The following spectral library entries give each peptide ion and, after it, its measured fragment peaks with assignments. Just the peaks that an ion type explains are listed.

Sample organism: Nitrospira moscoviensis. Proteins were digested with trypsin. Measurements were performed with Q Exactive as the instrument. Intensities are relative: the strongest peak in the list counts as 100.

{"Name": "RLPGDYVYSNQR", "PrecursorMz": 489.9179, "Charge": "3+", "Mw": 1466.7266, "peak_list": {"112.087": [4, "imm(R-NH3)"], "136.076": [100, "imm(Y)"], "155.083": [3, "int PG"], "157.109": [3, "y1-H2O"], "158.093": [6, "y1-NH3"], "175.120": [23, "y1"], "223.109": [3, "int YS-CO"], "251.104": [2, "int YS"], "253.167": [2, "b2-NH3"], "270.110": [3, "int PGD"], "270.193": [6, "b2"], "286.151": [5, "y2-NH3"], "303.180": [2, "y2"], "400.196": [3, "y3-NH3"], "417.222": [9, "y3"], "424.268": [3, "b4"], "487.228": [3, "y4-NH3"], "504.254": [34, "y4"], "522.268": [3, "b5-NH3"], "539.295": [84, "b5"], "649.307": [4, "y5-H2O"], "650.296": [6, "y5-NH3"], "667.317": [55, "y5"], "674.362": [4, "a6"], "702.359": [38, "b6"], "766.391": [5, "y6"], "773.433": [11, "a7"], "801.427": [8, "b7"]}}
P(correct): 99%

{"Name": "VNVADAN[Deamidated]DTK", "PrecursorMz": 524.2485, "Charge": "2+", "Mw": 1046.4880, "peak_list": {"84.081": [54, "imm(K-NH3)"], "129.102": [56, "y1-H2O"], "147.112": [23, "y1"], "186.122": [38, "a2"], "197.091": [17, "b2-NH3"], "214.117": [100, "b2"], "248.158": [48, "y2"], "313.187": [12, "b3"], "363.185": [17, "y3"], "549.245": [37, "y5"], "664.272": [18, "y6"], "735.301": [24, "y7"]}}
P(correct): 98%

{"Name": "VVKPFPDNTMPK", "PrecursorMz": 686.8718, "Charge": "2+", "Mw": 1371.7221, "peak_list": {"104.054": [2, "imm(M)"], "120.082": [5, "imm(F)"], "129.103": [100, "y1-H2O"], "147.113": [6, "y1"], "171.149": [17, "a2"], "199.145": [3, "b2"], "226.155": [5, "y2-H2O"], "244.166": [20, "y2"], "327.132": [2, "int PDN"], "373.222": [2, "int KPF"], "428.179": [3, "int PDNT"], "559.215": [2, "int PDNTM"], "590.296": [3, "y5"], "802.377": [12, "y7"], "931.432": [2, "y8-H2O"], "949.431": [4, "y8"], "1046.495": [16, "y9"]}}
P(correct): 99%

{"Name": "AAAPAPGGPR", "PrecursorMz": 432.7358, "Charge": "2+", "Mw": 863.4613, "peak_list": {"70.065": [82, "imm(P)"], "112.086": [13, "imm(R-NH3)"], "115.086": [39, "a2"], "143.081": [100, "b2"], "158.092": [15, "y1-NH3"], "175.118": [46, "y1"], "214.118": [12, "b3"], "240.133": [8, "int AAP"], "242.135": [76, "y5(2+)"], "326.180": [21, "y7(2+)"], "386.212": [9, "y4"], "466.237": [7, "y5-NH3"], "483.264": [71, "y5"], "554.301": [14, "y6"], "651.354": [54, "y7"]}}
P(correct): 99%

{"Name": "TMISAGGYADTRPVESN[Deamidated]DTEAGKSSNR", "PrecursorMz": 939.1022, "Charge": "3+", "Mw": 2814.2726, "peak_list": {"201.124": [10, "int IS"], "205.101": [89, "a2"], "215.085": [3, "b2-H2O"], "217.138": [6, "int MI-CO"], "233.096": [100, "b2"], "245.133": [3, "int MI"], "346.181": [11, "b3"], "360.196": [3, "y7(2+)"], "415.204": [7, "b4-H2O"], "433.212": [5, "b4"], "463.230": [8, "y4"], "543.265": [3, "b6-H2O"], "648.346": [8, "y6"], "719.384": [13, "y7"], "848.418": [4, "y8"], "924.940": [34, "y17(2+)"], "949.467": [21, "y9"], "1017.970": [4, "y19(2+)"], "1047.464": [4, "y10-NH3"], "1064.500": [28, "y10"], "1099.498": [6, "y20(2+)"], "1128.016": [5, "y21(2+)"], "1156.515": [14, "y22(2+)"], "1179.534": [4, "y11"], "1192.042": [9, "y23(2+)"], "1227.034": [4, "y24-NH3(2+)"], "1235.563": [20, "y24(2+)"], "1236.059": [33, "y24(2+)+i"], "1248.542": [7, "y12-H2O"], "1266.559": [5, "y12"], "1292.105": [8, "y25(2+)"], "1292.601": [13, "y25(2+)+i"], "1591.714": [5, "y15"]}}
P(correct): 99%